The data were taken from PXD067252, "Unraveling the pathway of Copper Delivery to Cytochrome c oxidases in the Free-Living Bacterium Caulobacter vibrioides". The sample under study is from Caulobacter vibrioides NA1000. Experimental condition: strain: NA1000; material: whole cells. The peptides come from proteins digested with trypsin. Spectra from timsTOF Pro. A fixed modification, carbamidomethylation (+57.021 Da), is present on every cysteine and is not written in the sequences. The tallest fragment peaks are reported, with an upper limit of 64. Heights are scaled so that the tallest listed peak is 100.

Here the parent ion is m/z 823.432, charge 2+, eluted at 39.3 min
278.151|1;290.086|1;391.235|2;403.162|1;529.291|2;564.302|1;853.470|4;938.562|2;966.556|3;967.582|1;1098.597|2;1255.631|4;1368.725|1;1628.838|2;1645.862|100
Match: MAGLRPAGVICEIMK (very likely, 90%)
Molecular formula: C70H124N20O19S3
Monoisotopic mass: 1644.8514 Da
Explained intensity: 93%
Bond coverage: 5 of 14
Species: Caulobacter vibrioides
Measured neutral mass: 1644.849 Da
Explained peaks:
mz,ion
278.151,y2
391.235,y3
529.291,b5
853.470,b9
938.562,a10
966.556,b10
1255.631,b12
1368.725,b13
1645.862,prec